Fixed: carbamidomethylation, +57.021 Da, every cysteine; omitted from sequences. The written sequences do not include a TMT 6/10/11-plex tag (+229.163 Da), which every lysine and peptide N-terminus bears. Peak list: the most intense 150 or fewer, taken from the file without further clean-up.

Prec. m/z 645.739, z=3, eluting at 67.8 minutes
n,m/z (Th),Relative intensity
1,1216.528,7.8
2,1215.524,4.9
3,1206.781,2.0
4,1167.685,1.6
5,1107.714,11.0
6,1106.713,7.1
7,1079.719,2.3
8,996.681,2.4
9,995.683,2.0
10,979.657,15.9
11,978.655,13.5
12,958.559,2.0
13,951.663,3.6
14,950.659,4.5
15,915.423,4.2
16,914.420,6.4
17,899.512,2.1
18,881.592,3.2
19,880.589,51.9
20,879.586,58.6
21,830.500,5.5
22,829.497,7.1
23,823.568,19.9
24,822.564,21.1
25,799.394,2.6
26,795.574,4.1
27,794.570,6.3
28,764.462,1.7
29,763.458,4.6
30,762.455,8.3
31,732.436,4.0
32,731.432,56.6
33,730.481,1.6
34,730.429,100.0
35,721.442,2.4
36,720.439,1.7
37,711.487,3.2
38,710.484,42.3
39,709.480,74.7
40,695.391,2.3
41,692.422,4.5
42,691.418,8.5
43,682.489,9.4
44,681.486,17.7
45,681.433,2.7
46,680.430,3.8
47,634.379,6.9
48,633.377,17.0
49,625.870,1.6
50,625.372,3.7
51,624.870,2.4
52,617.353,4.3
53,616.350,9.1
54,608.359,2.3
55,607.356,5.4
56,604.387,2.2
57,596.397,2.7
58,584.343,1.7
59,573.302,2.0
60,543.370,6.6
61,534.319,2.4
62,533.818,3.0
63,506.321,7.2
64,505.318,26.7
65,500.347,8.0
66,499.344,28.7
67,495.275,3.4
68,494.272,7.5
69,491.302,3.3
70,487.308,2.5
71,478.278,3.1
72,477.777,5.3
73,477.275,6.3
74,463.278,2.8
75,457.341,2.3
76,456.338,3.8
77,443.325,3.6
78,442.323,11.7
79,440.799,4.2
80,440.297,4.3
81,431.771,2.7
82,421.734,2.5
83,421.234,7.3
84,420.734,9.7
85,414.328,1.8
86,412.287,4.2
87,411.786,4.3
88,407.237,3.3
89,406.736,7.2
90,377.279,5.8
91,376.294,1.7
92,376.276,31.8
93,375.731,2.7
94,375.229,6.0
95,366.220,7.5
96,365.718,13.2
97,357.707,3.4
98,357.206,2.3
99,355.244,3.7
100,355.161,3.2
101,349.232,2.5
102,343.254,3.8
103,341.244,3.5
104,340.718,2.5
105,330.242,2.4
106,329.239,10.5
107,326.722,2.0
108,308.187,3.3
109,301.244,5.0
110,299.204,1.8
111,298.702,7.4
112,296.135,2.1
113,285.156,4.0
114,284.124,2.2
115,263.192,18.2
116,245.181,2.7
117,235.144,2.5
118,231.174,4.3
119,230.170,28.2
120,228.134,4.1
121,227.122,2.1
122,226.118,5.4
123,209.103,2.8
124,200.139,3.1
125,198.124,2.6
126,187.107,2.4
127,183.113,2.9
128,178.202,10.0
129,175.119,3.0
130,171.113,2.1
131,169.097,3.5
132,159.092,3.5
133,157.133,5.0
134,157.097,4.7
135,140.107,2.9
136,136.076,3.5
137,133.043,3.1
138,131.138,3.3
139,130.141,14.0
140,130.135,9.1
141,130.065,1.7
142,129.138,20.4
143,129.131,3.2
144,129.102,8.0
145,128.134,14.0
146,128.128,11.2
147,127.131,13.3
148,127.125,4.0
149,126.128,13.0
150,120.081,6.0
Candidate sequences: {"VLGPLIGVQVPQEK": "99%"}
Modifications: only the fixed ones
Formula: C84[13C]8H157N19[15N]2O23
Theoretical neutral mass: 1934.1970 Da
Intensity explained: 74%
Backbone bonds with an ion: 13 of 13
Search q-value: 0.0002
Protein match: Glutathione S-transferase theta-2 (Gstt2, Q61133)
Protein positions: 118-131
Observed mass: 1934.195 Da
Fragment annotation: 376.276 [y1] | 505.318 [y2] | 633.377 [y3] | 730.429 [y4] | 365.718 [y4(2+)] | 829.497 [y5] | 329.239 [b1] | 442.323 [b2] | 499.344 [b3] | 596.397 [b4] | 709.480 [b5] | 822.564 [b6] | 879.586 [b7] | 978.655 [b8] | 1106.713 [b9] | 487.308 [y2-H2O] | 616.350 [y3-NH3] | 308.187 [y3-H2O(2+)] | 357.206 [y4-NH3(2+)] | 406.736 [y5-NH3(2+)] | 301.244 [a1] | 414.328 [a2] | 681.486 [a5] | 794.570 [a6] | 950.659 [a8] | 129.102 [internal GV-CO] | 157.097 [internal GV] | 171.113 [internal LG] | 198.124 [internal PQ-CO] | 200.139 [internal VQ-CO] | 226.118 [internal PQ] | 228.134 [internal VQ] | 285.156 [internal GVQ] | 355.161 [internal PQE] | 230.170 [intact tag] | 126.128 [reporter ion] | 127.125 [reporter ion] | 127.131 [reporter ion] | 128.128 [reporter ion] | 128.134 [reporter ion] | 129.131 [reporter ion] | 129.138 [reporter ion] | 130.135 [reporter ion] | 130.141 [reporter ion] | 131.138 [reporter ion] | 227.122 [internal PQ isotope] | 231.174 [intact tag isotope] | 330.242 [b1 isotope] | 366.220 [y4(2+) isotope] | 377.279 [y1 isotope] | 407.237 [y5-NH3(2+) isotope] | 443.325 [b2 isotope] | 500.347 [b3 isotope] | 506.321 [y2 isotope] | 617.353 [y3-NH3 isotope] | 634.379 [y3 isotope] | 682.489 [a5 isotope] | 710.484 [b5 isotope] | 711.487 [b5 2nd isotope] | 731.432 [y4 isotope] | 732.436 [y4 2nd isotope] | 795.574 [a6 isotope] | 823.568 [b6 isotope] | 830.500 [y5 isotope] | 880.589 [b7 isotope] | 881.592 [b7 2nd isotope] | 951.663 [a8 isotope] | 979.657 [b8 isotope]

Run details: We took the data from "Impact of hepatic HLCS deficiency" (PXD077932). The biological material was derived from Mus musculus. The sample: run type: fraction series; material: liver; genotype: Hlcs floxed; time: 24 h fasted; tmt mix: eGFP-injected control and iCre-injected Hlcs liver knockout; fraction: 24. The protein sample was treated with trypsin for digestion. Mass spectrometer: Orbitrap Fusion Lumos. Fragmentation method: HCD.